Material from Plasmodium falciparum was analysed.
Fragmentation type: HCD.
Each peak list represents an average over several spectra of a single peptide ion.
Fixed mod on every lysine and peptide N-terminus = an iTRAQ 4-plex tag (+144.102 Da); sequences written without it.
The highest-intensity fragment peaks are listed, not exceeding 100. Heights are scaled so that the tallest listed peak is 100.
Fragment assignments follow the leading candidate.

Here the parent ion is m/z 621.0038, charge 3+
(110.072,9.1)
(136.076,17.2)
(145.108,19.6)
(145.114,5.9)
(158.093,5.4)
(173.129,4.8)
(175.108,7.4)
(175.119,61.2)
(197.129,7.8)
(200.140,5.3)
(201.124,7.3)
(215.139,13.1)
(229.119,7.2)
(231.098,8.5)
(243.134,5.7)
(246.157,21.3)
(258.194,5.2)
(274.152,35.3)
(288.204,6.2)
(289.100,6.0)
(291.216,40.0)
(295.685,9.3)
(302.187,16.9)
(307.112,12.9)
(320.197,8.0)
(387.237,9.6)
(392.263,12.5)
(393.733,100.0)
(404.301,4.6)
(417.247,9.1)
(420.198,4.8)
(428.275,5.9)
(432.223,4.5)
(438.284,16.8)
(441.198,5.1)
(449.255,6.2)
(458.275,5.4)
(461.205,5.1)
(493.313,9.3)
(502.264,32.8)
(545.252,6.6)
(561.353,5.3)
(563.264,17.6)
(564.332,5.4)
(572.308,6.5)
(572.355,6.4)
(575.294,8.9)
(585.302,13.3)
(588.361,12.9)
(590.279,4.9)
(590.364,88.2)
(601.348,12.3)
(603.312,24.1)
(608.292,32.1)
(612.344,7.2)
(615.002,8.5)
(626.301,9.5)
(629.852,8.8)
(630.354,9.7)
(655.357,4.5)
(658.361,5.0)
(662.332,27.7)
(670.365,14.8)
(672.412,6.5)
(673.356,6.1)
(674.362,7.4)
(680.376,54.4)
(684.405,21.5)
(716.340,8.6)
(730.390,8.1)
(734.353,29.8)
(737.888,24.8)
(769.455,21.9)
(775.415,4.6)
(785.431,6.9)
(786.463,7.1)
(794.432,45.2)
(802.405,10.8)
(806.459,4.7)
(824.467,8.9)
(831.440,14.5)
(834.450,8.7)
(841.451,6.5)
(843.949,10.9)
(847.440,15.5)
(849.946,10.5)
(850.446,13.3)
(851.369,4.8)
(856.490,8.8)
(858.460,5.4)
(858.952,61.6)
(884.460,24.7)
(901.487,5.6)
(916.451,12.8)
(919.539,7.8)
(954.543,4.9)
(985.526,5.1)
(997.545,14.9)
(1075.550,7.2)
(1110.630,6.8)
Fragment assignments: 393.733 is y6^2, 175.119 is y1, 680.376 is y11^2, 794.432 is y13^2, 274.152 is b1, 502.264 is b3, 734.353 is b5, 737.888 is y12^2, 884.460 is y7-NH3, 603.312 is b4, 246.157 is a1, 145.108 is tag ion, 847.440 is b6, 997.545 is y8-NH3, 670.365 is y5-NH3, 585.302 is b4-H2O, 215.139 is internal IE-CO, 843.949 is b13^2, 630.354 is y10^2 iso1, 387.237 is b2, 417.247 is y3, 629.852 is y10^2, 716.340 is b5-H2O, 615.002 is prec-H2O^3, 201.124 is internal ID-CO, 1075.550 is b8, 229.119 is internal ID, 786.463 is y6, 785.431 is y13-H2O^2, 1110.630 is y9-NH3, 243.134 is internal IE, 901.487 is y7, 564.332 is y9^2, 158.093 is y1-NH3, 461.205 is internal IDTM
Best hit: EIDTMLIDVNRIER (confident)
Chemical formula: C76[13C]3H137N22[15N]O26S; Calculated mass: 1859.9897 Da; Share of listed intensity explained: 47%